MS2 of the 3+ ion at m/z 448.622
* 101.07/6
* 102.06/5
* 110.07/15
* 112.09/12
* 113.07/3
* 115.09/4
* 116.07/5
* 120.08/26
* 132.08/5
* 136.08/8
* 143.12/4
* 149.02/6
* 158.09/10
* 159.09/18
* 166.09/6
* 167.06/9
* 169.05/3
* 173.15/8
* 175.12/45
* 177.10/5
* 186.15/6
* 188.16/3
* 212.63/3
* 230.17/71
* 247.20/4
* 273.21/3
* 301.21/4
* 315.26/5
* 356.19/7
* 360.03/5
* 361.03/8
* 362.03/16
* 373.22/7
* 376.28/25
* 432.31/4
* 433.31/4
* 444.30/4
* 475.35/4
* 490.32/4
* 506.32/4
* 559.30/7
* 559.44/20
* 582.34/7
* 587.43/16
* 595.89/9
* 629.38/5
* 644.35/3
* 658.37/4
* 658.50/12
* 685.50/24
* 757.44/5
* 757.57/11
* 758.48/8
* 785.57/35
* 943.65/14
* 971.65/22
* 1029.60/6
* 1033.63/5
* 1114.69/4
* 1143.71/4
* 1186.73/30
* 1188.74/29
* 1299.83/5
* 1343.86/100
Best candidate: [TMT6plex]-K[TMT6plex]VVWPTR (confidence 99%)
Explained intensity: 53% | Cleavages seen: 5 of 6 | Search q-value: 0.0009 | Protein match: Protein translocase subunit SecE (secE, Q0K600) | Residues: 80-86 | Observed mass: 1342.844 Da | Stretches of unproven order: P5-T6
Fragment matches: {"y1 +R": 175.12, "y3 +PT": 373.22, "y4 +W": 559.30, "y5 +V": 658.37, "y6 +V": 757.44, "b1 +[TMT6plex]-K[TMT6plex]": 587.43, "b3 +VV": 785.57, "b4 +W": 971.65, "y1-NH3": 158.09, "y3-NH3": 356.19, "a1": 559.44, "a2": 658.50, "a3": 757.57, "a4": 943.65, "p": 1343.86, "imm R-NH3": 112.09, "imm W": 159.09, "cleaved tag": 230.17}

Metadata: Sampled organism(s): Cupriavidus necator H16. Recorded for this sample: strain: H16; material: cells. Protein cleavage by trypsin. Instrument = Q Exactive. The peak lists were processed by MaxQuant, which moves fragments of known charge to their 1+ m/z.